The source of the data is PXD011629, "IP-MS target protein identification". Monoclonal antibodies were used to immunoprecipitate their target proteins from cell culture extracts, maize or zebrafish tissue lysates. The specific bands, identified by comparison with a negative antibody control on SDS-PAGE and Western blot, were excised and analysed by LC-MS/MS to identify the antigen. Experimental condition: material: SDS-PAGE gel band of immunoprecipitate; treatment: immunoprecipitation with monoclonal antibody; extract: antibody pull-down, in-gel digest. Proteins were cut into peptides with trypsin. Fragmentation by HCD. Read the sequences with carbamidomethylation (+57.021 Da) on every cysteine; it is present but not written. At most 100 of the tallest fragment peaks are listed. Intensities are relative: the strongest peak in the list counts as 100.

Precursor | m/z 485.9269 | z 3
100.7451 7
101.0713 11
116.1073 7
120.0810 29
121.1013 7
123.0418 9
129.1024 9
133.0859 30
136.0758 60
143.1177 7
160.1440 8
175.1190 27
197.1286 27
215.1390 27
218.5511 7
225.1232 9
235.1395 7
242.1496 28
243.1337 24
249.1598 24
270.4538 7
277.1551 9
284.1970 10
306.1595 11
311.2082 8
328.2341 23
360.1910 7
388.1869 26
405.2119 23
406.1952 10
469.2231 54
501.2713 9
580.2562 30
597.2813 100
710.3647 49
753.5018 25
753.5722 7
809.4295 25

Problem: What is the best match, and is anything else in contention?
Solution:
  ELYLQVIQYMR - secure, 99%

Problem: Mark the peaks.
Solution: 175.1190 (y1) | 306.1595 (y2) | 469.2231 (y3) | 597.2813 (y4) | 710.3647 (y5) | 809.4295 (y6) | 243.1337 (b2) | 406.1952 (b3) | 580.2562 (y4-NH3) | 225.1232 (b2-H2O) | 388.1869 (b3-H2O) | 501.2713 (b4-H2O) | 215.1390 (a2) | 242.1496 (internal LQ) | 249.1598 (internal LY-CO) | 277.1551 (internal LY) | 405.2119 (internal YLQ) | 101.0713 (imm. Q) | 136.0758 (imm. Y)

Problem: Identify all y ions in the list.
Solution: y1, y2, y3, y4, y5 and y6.

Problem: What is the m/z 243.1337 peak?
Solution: That's b2 at m/z 243.1337, in other words the first 2 residues (EL), charge 1+.

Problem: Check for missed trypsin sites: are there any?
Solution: It has none.